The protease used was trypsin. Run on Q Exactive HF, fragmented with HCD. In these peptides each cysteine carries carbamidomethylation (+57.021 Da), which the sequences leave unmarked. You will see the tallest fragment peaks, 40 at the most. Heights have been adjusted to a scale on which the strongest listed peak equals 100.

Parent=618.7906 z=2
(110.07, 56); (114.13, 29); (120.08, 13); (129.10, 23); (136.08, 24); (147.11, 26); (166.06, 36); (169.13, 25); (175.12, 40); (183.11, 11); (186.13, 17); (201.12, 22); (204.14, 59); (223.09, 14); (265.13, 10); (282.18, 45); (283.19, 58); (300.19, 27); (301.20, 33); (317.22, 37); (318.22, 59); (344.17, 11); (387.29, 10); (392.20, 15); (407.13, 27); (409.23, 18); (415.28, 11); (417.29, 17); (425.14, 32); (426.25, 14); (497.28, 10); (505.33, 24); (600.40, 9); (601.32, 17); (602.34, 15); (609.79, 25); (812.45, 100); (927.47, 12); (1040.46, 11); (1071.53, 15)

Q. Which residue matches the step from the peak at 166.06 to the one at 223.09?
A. Subtraction gives 57.03, which matches the residue mass of glycine (G) (57.02).

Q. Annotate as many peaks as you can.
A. 175.12 -> y1; 426.25 -> y4; 497.28 -> y5; 812.45 -> y8; 927.47 -> y9; 1071.53 -> y11; 166.06 -> b1; 223.09 -> b2; 425.14 -> b4; 407.13 -> b4-18; 609.79 -> p-18(2+); 110.07 -> imm. H; 120.08 -> imm. F

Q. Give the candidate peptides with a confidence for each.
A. [Formyl]-HGSDPAFAPGPR (85%) / anything else (15%)

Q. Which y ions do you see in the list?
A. y1, y4, y5, y8, y9 and y11.

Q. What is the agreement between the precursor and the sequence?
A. The calculated m/z is 618.7914, so the error is -1.4 ppm.

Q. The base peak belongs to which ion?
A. The ion at m/z 812.45 is y8, corresponding to the last 8 residues (PAFAPGPR), charge 1+.